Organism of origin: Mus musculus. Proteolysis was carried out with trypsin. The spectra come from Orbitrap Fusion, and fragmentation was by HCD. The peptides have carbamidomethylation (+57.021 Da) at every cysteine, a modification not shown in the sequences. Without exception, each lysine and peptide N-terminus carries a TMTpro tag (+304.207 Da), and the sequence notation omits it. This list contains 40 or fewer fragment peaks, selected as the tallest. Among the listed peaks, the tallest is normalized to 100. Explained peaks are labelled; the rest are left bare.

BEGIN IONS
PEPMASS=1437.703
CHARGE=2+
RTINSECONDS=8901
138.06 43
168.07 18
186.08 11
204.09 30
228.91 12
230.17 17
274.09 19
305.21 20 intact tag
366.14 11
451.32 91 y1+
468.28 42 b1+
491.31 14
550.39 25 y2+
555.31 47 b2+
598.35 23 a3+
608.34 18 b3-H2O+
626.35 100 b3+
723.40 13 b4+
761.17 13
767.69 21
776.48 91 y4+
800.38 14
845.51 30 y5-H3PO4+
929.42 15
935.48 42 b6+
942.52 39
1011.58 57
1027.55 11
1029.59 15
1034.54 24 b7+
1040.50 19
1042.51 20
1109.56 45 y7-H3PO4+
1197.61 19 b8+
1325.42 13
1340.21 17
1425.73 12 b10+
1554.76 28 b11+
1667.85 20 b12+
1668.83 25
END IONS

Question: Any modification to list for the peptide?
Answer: Yes. To report: phosphorylation on S14 and phosphorylation on S15.

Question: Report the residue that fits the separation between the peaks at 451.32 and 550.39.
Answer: The separation is 99.07, consistent with valine (V) at residue mass 99.07.

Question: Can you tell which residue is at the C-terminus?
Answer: K, lysine.

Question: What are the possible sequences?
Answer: YSAPPDVYLDEIPS(ph)S(ph)PEVK, 0.99

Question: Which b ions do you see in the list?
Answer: b1, b2, b3, b4, b6, b7, b8, b10, b11 and b12.

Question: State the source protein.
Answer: Serine/threonine-protein kinase WNK2 (Wnk2, Q3UH66), residues 1712 to 1730.